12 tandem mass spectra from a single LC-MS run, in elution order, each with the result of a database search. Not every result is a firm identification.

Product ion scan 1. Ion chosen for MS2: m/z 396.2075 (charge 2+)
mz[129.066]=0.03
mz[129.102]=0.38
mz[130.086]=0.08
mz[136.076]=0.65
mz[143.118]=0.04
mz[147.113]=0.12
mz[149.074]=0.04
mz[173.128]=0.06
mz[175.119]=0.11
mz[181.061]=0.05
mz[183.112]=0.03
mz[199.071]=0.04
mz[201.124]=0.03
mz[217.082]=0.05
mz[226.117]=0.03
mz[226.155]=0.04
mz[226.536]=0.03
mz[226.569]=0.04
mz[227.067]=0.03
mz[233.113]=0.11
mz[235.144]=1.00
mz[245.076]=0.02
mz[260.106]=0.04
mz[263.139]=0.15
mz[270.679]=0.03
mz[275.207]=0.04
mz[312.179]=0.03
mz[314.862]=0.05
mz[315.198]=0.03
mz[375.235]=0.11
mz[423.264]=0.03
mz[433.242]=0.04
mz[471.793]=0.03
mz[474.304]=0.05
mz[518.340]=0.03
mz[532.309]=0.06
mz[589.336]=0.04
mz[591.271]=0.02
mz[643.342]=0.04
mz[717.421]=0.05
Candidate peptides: {"MQVGAGTK": 0.90}
Modifications: none
Precursor error: -0.3 ppm
Matched intensity: 20%
Bond coverage: 3 of 7
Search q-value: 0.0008
Measured neutral mass: 790.400 Da
Fragment assignments:
mz,ion
147.113,y_1
433.242,y_5
532.309,y_6
260.106,b_2
129.102,y_1-H2O
130.086,y_1-NH3
643.342,y_7-NH3

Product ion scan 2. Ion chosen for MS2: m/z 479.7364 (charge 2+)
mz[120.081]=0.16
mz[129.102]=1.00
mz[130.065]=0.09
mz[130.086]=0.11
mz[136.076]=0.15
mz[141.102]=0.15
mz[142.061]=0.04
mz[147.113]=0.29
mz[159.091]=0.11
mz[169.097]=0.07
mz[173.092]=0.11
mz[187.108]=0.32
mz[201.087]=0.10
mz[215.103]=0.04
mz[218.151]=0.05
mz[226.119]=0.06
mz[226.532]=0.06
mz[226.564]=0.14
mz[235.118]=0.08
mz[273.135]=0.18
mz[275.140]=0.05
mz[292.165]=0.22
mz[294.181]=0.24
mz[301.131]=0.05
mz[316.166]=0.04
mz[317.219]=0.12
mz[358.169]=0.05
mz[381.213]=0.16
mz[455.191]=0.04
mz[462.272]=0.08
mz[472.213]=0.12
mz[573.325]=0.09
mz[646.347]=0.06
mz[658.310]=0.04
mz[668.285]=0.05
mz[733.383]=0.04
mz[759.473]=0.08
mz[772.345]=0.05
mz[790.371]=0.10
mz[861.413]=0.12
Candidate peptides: {"PAGC[Carbamidomethyl]PSLEK": 0.99}
Modifications: carbamidomethylation on C4
Precursor error: -0.8 ppm
Matched intensity: 39%
Bond coverage: 5 of 8
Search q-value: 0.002
Measured neutral mass: 957.458 Da
Fragment assignments:
mz,ion
147.113,y_1
573.325,y_5
790.371,y_7
861.413,y_8
169.097,b_2
226.119,b_3
129.102,y_1-H2O
130.086,y_1-NH3
141.102,a_2

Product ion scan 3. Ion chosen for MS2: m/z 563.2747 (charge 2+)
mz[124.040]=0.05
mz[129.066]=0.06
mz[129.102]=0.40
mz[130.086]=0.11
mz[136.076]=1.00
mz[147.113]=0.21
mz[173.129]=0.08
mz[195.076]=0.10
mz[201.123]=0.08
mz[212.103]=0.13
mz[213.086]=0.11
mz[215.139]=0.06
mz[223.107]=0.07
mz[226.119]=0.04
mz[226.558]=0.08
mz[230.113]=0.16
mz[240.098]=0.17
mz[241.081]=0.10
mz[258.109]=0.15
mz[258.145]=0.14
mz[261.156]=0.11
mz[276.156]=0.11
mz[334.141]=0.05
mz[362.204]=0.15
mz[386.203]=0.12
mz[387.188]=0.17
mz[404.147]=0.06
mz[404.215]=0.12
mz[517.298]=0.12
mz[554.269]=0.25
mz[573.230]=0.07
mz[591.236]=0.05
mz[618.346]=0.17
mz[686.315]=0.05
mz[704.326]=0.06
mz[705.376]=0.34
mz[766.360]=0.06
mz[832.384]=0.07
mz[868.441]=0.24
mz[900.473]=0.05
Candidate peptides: {"QEYSTIQEK": 0.99}
Modifications: none
Precursor error: -0.1 ppm
Matched intensity: 77%
Bond coverage: 7 of 8
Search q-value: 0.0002
Measured neutral mass: 1124.535 Da
Fragment assignments:
mz,ion
147.113,y_1
276.156,y_2
404.215,y_3
517.298,y_4
618.346,y_5
705.376,y_6
868.441,y_7
258.109,b_2
129.102,y_1-H2O
130.086,y_1-NH3
258.145,y_2-H2O
386.203,y_3-H2O
387.188,y_3-NH3
240.098,b_2-H2O
241.081,b_2-NH3
404.147,b_3-NH3
591.236,b_5-H2O
704.326,b_6-H2O
832.384,b_7-H2O
230.113,a_2
554.269,p-H2O^2
215.139,internal TI
136.076,imm. Y

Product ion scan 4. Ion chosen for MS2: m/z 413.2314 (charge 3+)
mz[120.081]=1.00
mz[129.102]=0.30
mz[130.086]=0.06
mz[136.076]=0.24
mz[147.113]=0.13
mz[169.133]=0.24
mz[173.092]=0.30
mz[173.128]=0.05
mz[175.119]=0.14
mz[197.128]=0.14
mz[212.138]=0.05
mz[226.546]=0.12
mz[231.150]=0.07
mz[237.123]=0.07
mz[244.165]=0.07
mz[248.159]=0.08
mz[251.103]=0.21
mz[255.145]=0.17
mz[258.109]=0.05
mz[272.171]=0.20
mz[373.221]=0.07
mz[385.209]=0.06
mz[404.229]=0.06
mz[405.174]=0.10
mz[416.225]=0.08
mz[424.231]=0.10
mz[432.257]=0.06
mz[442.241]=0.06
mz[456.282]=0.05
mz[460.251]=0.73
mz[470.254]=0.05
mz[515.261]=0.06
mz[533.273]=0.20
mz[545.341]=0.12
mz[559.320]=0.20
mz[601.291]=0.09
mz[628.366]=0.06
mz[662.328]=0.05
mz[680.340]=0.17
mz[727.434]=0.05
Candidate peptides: {"TVRDELYITK": 0.90}
Modifications: none
Precursor error: +0.8 ppm
Matched intensity: 15%
Bond coverage: 3 of 9
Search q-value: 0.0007
Measured neutral mass: 1236.672 Da
Fragment assignments:
mz,ion
147.113,y_1
248.159,y_2
601.291,b_5
129.102,y_1-H2O
130.086,y_1-NH3
173.128,a_2
136.076,imm. Y
Another precursor seems to contribute: KFQEFVSTPR [z=3] - y_1 175.119, y_2 272.171, y_3 373.221, b_3 404.229, y_4 460.251, b_4 533.273, y_5 559.320, b_5 680.340

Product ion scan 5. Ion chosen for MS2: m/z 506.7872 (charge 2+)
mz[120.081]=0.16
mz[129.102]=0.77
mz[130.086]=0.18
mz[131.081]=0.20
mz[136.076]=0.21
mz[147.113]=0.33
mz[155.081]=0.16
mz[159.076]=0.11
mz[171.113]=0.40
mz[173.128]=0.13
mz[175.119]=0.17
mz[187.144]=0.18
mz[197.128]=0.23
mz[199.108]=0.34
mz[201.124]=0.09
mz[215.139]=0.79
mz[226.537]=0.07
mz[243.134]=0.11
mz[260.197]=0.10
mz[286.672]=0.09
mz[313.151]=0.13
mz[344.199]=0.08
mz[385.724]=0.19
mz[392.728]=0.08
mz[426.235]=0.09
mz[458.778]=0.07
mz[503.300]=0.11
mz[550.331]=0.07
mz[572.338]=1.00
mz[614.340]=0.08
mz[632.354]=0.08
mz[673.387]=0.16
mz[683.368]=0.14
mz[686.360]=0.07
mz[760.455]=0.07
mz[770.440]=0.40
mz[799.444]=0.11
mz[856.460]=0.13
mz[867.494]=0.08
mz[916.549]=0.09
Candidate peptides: {"ELPTPSQIK": 0.99}
Modifications: none
Precursor error: -0.2 ppm
Matched intensity: 63%
Bond coverage: 5 of 8
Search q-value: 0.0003
Measured neutral mass: 1011.560 Da
Fragment assignments:
mz,ion
147.113,y_1
260.197,y_2
572.338,y_5
286.672,y_5^2
673.387,y_6
770.440,y_7
385.724,y_7^2
243.134,b_2
129.102,y_1-H2O
130.086,y_1-NH3
215.139,a_2
171.113,internal PT-CO
199.108,internal PT
313.151,internal PSQ
426.235,internal PSQI

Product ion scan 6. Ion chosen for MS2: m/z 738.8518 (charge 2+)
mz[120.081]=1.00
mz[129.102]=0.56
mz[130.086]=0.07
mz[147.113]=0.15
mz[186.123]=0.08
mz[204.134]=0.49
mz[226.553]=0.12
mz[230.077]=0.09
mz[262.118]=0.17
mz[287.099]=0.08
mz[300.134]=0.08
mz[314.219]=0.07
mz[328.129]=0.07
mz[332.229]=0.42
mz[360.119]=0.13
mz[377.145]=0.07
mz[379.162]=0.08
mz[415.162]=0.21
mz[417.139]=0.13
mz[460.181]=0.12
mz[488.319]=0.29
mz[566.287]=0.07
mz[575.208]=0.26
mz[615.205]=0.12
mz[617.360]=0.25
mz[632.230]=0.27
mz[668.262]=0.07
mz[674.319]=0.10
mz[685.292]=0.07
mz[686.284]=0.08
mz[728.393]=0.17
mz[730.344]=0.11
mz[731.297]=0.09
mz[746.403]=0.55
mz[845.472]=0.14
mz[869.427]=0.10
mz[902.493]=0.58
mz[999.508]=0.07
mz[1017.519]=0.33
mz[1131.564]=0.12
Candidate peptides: {"[Gln->pyro-Glu]-QSFNDGVEEGVKGK": 0.99}
Modifications: cyclisation to pyroglutamate on the N-terminus
Precursor error: -0.1 ppm
Matched intensity: 85%
Bond coverage: 10 of 13
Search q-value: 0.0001
Measured neutral mass: 1475.689 Da
Fragment assignments:
mz,ion
147.113,y_1
204.134,y_2
332.229,y_3
488.319,y_5
617.360,y_6
746.403,y_7
845.472,y_8
902.493,y_9
1017.519,y_10
1131.564,y_11
566.287,y_11^2
460.181,b_4
575.208,b_5
632.230,b_6
731.297,b_7
129.102,y_1-H2O
130.086,y_1-NH3
186.123,y_2-H2O
314.219,y_3-H2O
728.393,y_7-H2O
999.508,y_10-H2O
328.129,b_3-H2O
615.205,b_6-NH3
730.344,p-NH3^2
230.077,internal ND
262.118,internal FN
287.099,internal NDG
377.145,internal FND
120.081,imm. F

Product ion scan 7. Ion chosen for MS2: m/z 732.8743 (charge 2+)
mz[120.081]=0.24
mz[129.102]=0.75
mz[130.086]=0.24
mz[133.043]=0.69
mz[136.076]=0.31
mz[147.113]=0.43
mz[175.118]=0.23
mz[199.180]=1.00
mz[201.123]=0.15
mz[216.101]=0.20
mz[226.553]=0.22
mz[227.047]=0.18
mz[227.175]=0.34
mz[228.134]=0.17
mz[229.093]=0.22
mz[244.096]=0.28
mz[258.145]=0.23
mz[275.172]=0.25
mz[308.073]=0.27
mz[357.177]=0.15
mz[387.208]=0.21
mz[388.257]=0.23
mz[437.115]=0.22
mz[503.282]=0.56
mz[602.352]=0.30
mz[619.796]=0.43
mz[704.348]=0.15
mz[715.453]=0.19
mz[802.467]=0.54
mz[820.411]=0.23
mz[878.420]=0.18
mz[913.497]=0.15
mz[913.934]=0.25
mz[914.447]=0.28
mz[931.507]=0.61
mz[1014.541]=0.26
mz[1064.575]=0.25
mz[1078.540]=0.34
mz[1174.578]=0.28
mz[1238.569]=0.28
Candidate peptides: {"LLC[Carbamidomethyl]M[Oxidation]ESLVDLQK": 0.99}
Modifications: carbamidomethylation on C3 and oxidation on M4
Precursor error: -1.6 ppm
Matched intensity: 71%
Bond coverage: 9 of 11
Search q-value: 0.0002
Measured neutral mass: 1463.734 Da
Fragment assignments:
mz,ion
147.113,y_1
275.172,y_2
388.257,y_3
503.282,y_4
602.352,y_5
802.467,y_7
931.507,y_8
1078.540,y_9
1238.569,y_10
619.796,y_10^2
227.175,b_2
387.208,b_3
129.102,y_1-H2O
130.086,y_1-NH3
258.145,y_2-NH3
913.497,y_8-H2O
1014.541,y_9-CH4SO
1174.578,y_10-CH4SO
199.180,a_2
201.123,internal SL
308.073,internal C[Carbamidomethyl]M[Oxidation]
357.177,internal DLQ
437.115,internal C[Carbamidomethyl]M[Oxidation]E
133.043,imm. C(cam)

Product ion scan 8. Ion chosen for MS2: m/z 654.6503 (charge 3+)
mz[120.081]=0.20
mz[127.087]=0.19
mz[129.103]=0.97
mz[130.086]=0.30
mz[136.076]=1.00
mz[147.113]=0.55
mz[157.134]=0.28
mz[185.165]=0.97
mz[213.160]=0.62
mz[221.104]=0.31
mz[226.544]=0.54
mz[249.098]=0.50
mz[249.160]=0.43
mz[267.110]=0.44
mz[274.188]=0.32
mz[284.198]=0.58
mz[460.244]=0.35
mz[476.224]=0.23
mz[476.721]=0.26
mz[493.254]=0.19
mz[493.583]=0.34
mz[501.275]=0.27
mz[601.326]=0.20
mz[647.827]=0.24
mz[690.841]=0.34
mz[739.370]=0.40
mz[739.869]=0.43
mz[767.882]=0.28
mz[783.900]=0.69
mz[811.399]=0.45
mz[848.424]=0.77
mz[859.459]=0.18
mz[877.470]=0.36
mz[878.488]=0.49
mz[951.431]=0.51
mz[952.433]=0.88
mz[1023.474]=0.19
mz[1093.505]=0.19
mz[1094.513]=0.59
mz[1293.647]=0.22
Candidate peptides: {"EHEGFVFDAERLEEVR": 0.90}
Modifications: none
Precursor error: +0.6 ppm
Matched intensity: 18%
Bond coverage: 4 of 15
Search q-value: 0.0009
Measured neutral mass: 1960.929 Da
Fragment assignments:
mz,ion
274.188,y_2
501.275,y_8^2
783.900,y_13^2
848.424,y_14^2
267.110,b_2
249.098,b_2-H2O
120.081,imm. F

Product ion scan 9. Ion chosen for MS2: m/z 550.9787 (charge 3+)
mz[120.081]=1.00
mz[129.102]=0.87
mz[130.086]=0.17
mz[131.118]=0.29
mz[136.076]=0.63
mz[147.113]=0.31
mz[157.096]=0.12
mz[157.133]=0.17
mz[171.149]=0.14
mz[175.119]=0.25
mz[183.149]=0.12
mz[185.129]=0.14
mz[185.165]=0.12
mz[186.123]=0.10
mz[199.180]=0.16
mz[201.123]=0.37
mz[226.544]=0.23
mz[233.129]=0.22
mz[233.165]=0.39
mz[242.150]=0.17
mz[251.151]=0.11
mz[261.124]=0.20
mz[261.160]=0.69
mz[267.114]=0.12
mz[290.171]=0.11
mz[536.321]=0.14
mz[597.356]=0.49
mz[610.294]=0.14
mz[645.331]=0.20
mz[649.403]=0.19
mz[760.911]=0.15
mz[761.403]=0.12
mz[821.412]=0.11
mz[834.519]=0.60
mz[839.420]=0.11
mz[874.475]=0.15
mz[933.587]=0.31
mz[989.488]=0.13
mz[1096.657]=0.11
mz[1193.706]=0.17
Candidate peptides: {"IQTDPYVGKLTFLR": 0.99}
Modifications: none
Precursor error: +0.1 ppm
Matched intensity: 66%
Bond coverage: 8 of 13
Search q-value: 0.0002
Measured neutral mass: 1649.914 Da
Fragment assignments:
mz,ion
175.119,y_1
536.321,y_4
649.403,y_5
834.519,y_7
933.587,y_8
1096.657,y_9
1193.706,y_10
597.356,y_10^2
242.150,b_2
760.911,y_13-NH3^2
129.102,internal VG-CO
157.096,internal VG
186.123,internal GK
233.129,internal PY-CO
233.165,internal FL-CO
261.124,internal PY
261.160,internal FL
120.081,imm. F
136.076,imm. Y

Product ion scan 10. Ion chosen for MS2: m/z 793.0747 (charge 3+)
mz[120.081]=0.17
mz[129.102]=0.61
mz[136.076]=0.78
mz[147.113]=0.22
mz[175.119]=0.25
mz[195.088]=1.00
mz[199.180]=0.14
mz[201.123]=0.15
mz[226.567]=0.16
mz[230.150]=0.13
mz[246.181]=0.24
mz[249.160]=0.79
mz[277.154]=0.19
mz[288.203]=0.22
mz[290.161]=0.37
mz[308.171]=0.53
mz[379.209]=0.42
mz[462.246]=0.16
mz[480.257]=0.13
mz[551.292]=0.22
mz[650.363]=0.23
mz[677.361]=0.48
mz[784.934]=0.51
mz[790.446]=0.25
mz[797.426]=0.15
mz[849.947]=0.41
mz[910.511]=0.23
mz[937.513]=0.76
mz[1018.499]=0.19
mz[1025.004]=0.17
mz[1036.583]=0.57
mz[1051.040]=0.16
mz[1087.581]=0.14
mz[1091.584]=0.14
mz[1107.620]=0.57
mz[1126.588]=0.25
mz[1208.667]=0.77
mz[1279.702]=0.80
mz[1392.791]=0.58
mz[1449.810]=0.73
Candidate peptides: {"YITDSVPAEKWHEIVTFDVK": 0.90}
Modifications: none
Precursor error: +0.9 ppm
Matched intensity: 25%
Bond coverage: 5 of 19
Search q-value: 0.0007
Measured neutral mass: 2376.202 Da
Fragment assignments:
mz,ion
147.113,y_1
246.181,y_2
1087.581,y_9
849.947,y_14^2
1051.040,y_18^2
277.154,b_2
129.102,y_1-H2O
249.160,a_2
120.081,imm. F
136.076,imm. Y

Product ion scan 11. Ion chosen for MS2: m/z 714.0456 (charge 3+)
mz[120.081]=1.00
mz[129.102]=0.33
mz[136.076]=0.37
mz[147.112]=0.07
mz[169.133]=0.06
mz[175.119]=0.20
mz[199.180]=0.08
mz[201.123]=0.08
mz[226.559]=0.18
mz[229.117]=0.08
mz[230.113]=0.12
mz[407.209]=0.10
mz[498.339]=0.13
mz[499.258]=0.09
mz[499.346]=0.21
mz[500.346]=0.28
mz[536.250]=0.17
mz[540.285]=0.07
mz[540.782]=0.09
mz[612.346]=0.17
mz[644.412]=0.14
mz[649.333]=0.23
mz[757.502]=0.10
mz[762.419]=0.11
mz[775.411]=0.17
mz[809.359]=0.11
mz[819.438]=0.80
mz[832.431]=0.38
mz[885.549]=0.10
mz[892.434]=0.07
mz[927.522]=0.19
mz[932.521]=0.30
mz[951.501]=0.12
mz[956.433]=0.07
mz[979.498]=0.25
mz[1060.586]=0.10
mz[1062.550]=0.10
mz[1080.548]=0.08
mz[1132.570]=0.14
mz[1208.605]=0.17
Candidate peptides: {"NRVEIYGFTQLGLLEMTR": 0.99}
Modifications: none
Precursor error: +0.1 ppm
Matched intensity: 68%
Bond coverage: 13 of 17
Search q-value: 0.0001
Measured neutral mass: 2139.115 Da
Fragment assignments:
mz,ion
175.119,y_1
407.209,y_3
536.250,y_4
649.333,y_5
762.419,y_6
819.438,y_7
932.521,y_8
1060.586,y_9
499.258,b_4
612.346,b_5
775.411,b_6
832.431,b_7
979.498,b_8
1080.548,b_9
540.782,b_9^2
1208.605,b_10
951.501,a_8
201.123,internal VE-CO
229.117,internal VE
230.113,internal TQ
120.081,imm. F
136.076,imm. Y

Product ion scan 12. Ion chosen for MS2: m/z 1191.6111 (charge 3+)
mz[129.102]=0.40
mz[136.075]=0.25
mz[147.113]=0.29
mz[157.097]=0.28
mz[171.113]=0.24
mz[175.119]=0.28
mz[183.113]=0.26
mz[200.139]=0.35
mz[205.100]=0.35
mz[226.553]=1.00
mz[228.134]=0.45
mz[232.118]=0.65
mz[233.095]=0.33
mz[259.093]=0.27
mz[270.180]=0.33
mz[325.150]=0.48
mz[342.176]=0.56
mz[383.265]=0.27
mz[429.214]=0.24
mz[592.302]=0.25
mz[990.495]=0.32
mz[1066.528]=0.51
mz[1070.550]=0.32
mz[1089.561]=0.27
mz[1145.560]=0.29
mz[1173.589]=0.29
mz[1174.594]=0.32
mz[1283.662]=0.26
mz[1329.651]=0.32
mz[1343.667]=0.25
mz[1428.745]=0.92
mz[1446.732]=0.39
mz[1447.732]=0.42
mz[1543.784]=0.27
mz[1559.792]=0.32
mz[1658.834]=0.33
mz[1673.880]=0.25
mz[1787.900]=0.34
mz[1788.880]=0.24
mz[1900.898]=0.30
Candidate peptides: {"QVNVPAMIVFINKVDM[Oxidation]VDDPELVDLVEMEVR": 0.35, "QVNVPAM[Oxidation]IVFINKVDMVDDPELVDLVEMEVR": 0.25}
Positional isomers that this scan does not fully resolve.
Measured neutral mass: 3571.811 Da
Fragment assignments, taking the likeliest candidate:
mz,ion
175.119,y_1
990.495,y_8
1089.561,y_9
1428.745,y_12
1543.784,y_13
228.134,b_2
342.176,b_3
325.150,b_3-NH3
592.302,b_6-NH3
1283.662,b_23-NH3^2
1446.732,b_26-H2O^2
200.139,a_2

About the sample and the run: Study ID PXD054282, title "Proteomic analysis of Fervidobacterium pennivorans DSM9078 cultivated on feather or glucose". The analysed material came from Fervidobacterium pennivorans DSM 9078. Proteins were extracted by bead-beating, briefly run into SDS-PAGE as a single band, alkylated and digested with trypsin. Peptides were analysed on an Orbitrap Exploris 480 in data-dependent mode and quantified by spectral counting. Sample details: strain: DSM 9078; genome: CP003260. Proteins were proteolysed with trypsin. These spectra were measured on Orbitrap Exploris 480.